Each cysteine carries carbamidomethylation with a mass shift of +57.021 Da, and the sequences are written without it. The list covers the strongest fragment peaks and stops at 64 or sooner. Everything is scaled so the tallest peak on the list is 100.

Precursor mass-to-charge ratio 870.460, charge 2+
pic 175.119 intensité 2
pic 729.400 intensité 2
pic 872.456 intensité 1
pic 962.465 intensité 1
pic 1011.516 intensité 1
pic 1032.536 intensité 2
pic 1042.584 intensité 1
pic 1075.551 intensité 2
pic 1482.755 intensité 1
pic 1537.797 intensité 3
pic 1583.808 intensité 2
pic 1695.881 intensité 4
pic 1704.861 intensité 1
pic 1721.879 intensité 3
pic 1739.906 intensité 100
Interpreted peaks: y1+ (175.12) | y6+ (729.40) | y12+ (1482.76) | y13+ (1583.81) | b9+ (1011.52) | y8-NH3+ (962.47) | y9-NH3+ (1075.55) | p+ (1739.91)
Putative peptide: GVTYNIIVEALQNQR with a sodium ion in place of a proton (+21.982 Da); the site is not settled
Assignment confidence: 40%

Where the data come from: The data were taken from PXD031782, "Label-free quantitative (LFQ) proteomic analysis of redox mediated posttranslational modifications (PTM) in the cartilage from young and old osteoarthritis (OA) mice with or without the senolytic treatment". The sample material stems from Mus musculus. Proteolysis: trypsin. Which instrument? Q Exactive HF.